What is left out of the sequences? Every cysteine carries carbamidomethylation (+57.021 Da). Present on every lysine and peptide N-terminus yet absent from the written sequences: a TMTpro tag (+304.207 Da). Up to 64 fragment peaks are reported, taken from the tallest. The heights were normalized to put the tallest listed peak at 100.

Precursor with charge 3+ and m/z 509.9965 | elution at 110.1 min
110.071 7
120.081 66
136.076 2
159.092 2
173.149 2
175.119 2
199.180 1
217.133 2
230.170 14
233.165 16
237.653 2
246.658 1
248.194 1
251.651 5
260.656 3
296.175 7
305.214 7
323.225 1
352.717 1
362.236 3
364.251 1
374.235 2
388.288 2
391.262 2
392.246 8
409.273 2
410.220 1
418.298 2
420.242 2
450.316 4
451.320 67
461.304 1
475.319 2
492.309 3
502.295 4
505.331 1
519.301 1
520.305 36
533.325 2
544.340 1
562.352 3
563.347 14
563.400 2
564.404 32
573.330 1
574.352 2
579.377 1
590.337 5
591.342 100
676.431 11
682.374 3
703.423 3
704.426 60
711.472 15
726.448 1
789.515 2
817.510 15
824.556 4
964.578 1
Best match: SQALLFIK (firm)
Bonds covered: 7 of 7
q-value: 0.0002
Organism: Homo sapiens
Measured neutral mass: 1526.968 Da
Residues the ladder does not order: none
Labelled peaks:
451.320 → y1
564.404 → y2
711.472 → y3
824.556 → y4
392.246 → b1
520.305 → b2
591.342 → b3
704.426 → b4
817.510 → b5
964.578 → b6
502.295 → b2-H2O
573.330 → b3-H2O
364.251 → a1
492.309 → a2
563.347 → a3
676.431 → a4
789.515 → a5
120.081 → Imm-F
305.214 → cleaved tag

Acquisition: Derived from Homo sapiens. enzyme=trypsin. For these measurements the instrument was Orbitrap Exploris 480 and fragmentation was done by HCD.